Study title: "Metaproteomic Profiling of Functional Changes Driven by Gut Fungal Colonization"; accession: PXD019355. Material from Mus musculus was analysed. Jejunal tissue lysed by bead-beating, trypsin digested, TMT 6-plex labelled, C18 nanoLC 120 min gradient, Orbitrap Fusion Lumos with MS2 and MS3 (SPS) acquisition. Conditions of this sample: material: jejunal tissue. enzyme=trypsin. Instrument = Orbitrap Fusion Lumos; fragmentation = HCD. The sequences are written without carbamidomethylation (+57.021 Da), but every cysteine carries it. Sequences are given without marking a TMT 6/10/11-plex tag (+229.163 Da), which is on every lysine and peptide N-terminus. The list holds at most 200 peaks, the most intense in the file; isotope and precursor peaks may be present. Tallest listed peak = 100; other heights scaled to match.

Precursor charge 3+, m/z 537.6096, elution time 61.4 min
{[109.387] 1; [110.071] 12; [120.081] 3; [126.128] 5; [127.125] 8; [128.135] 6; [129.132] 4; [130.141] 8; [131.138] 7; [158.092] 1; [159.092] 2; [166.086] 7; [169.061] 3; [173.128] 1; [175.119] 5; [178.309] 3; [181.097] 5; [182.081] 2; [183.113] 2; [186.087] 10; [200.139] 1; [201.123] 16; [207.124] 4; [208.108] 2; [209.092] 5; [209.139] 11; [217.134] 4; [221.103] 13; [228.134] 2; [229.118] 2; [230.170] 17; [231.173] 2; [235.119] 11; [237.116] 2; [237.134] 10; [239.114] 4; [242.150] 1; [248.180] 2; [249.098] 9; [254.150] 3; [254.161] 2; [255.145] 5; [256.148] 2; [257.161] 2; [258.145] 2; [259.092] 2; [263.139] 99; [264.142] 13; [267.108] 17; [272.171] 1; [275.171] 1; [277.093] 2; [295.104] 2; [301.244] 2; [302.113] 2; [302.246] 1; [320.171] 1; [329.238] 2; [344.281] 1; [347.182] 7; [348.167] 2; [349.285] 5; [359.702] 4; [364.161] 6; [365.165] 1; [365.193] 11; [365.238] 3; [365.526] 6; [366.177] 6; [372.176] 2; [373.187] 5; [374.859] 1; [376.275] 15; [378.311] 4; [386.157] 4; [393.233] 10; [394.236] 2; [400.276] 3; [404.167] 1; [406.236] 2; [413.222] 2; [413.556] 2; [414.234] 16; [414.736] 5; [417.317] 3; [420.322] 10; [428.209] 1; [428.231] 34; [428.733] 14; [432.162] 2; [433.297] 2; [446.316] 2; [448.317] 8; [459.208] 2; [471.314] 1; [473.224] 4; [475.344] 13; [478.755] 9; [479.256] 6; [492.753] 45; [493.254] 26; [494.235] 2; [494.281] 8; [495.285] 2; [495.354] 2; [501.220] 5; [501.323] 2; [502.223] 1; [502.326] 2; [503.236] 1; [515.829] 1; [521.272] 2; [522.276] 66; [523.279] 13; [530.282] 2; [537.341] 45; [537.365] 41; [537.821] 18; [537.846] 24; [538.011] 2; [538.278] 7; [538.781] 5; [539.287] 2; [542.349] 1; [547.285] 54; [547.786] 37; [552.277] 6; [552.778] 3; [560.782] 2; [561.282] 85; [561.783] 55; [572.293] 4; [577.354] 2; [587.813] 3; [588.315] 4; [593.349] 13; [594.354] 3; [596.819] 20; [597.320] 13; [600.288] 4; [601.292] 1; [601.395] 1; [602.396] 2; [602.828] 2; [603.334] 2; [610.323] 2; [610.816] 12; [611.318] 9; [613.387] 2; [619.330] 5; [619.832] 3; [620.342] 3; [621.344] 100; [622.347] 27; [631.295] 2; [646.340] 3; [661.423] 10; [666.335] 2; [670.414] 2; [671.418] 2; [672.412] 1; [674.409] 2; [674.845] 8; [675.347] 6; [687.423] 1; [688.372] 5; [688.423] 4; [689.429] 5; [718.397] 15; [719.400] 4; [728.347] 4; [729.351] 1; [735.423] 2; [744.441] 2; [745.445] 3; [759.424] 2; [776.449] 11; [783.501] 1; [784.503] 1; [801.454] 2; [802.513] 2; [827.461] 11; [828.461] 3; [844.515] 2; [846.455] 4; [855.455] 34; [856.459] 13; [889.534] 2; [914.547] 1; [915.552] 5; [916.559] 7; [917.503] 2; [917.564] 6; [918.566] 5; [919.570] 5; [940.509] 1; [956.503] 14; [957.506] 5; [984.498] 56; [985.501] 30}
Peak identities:
b3	621.344
y2	263.139
b7^2+	561.282
b2	522.276
b6	984.498
b7^2+ isotope	561.783
b6^2+	492.753
b5	855.455
b5^2+	428.231
b6 isotope	985.501
b3 isotope	622.347
b6^2+ isotope	493.254
int. HE	267.108
cleaved tag	230.170
int. EV-28	201.123
b4	718.397
a6	956.503
b5^2+ isotope	428.733
b5 isotope	856.459
a3	593.349
y2 isotope	264.142
b2 isotope	523.279
imm H	110.071
b8^2+	610.816
int. PH	235.119
int. HVQ	365.193
int. HV-28	209.139
a5	827.461
int. HV	237.134
b1	393.233
b8^2+ isotope	611.318
int. HE-18	249.098
a2	494.281
reporter	127.125
reporter	130.141
b9^2+	674.845
y1	166.086
reporter	131.138
b9^2+ isotope	675.347
int. PHE	364.161
b7-18^2+	552.277
int. EHV	366.177
reporter	128.135
a6 isotope	957.506
int. PHEH	501.220
reporter	126.128
y3-18	373.187
reporter	129.132
int. HE-28	239.114
int. PH-28	207.124
b4 isotope	719.400
int. HEH-18	386.157
int. PHEHVQ	728.347
int. PHEHV	600.288
a5 isotope	828.461
a3 isotope	594.354
imm F	120.081
a1	365.238
b7-18^2+ isotope	552.778
cleaved tag isotope	231.173
int. EV	229.118
int. EHV-18	348.167
int. VQ	228.134
int. EHVQ	494.235
a2 isotope	495.285
b9-17^2+	666.335
b1 isotope	394.236
int. PHEH isotope	502.223
int. HEH	404.167
int. HEHV	503.236
int. PHEHV isotope	601.292
int. PHE isotope	365.165
int. VQ-28	200.139
int. PHEHVQ isotope	729.351
Interpretation: YEVPHEHVQPF
Confidence: confident, 99%
Next best: n/a
Formula: C73[13C]4H108N17[15N]O20
Share of listed intensity explained: 62%
Cleavage: one end was not made by the enzyme